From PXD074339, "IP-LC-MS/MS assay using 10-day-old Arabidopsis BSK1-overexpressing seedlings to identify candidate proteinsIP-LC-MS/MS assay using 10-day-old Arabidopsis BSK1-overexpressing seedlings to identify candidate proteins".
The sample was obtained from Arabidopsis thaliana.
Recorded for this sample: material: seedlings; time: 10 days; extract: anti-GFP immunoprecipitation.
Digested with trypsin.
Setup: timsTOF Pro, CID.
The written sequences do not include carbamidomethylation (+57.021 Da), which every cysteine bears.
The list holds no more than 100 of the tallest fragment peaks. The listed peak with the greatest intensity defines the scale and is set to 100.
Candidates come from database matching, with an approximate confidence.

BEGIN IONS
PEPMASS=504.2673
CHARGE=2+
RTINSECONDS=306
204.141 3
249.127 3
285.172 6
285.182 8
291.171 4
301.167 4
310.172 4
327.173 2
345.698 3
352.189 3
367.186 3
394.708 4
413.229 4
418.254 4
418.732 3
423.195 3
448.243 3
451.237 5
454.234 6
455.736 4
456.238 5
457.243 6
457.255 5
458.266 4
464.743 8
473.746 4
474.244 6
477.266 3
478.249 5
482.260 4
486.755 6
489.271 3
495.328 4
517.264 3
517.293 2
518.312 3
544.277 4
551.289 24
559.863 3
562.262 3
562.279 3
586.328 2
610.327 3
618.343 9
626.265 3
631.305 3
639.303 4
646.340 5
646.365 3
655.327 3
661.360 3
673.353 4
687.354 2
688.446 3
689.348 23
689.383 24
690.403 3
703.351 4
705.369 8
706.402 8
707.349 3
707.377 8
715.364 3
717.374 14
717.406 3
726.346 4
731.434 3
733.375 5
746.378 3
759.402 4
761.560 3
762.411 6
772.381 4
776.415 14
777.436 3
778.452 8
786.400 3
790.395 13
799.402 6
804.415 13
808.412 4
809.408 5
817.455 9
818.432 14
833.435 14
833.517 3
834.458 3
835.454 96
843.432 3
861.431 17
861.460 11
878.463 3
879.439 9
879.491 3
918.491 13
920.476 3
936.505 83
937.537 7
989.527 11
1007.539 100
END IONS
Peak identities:
  204.141 y2
  285.172 int GAR
  291.171 y3
  454.234 y4
  457.255 b5
  551.289 y5
  689.383 y6-H2O
  707.377 y6
  717.374 b7
  776.415 a8
  786.400 b8-H2O
  804.415 b8
  817.455 y8-H2O
  818.432 y8-NH3
  833.435 a9
  835.454 y8
  843.432 b9-H2O
  861.431 b9
  918.491 y9-H2O
  936.505 y9
  1007.539 precursor
ID: ATGARPYSGK [very high, 99%]
Precursor mass error: +0.5 ppm
Share of listed intensity explained: 56%
Cleavages seen: 8 of 9
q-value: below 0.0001